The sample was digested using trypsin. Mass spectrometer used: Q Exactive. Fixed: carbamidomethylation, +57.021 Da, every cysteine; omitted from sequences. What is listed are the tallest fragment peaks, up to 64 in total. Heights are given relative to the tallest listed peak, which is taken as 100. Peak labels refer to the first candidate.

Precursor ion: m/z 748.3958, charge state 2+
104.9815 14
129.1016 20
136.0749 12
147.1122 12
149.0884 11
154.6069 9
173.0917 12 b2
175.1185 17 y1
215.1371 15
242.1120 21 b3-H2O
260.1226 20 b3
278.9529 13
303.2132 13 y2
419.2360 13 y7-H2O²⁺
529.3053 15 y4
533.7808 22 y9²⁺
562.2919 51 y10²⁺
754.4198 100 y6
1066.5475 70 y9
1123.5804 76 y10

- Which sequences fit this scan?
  {"TASLGPNTPQPEKR": "secure, 99%"}

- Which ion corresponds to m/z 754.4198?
  m/z 754.4198 is identified as y6, representing the last 6 residues (PQPEKR), charge 1+.

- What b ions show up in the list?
  b2 and b3.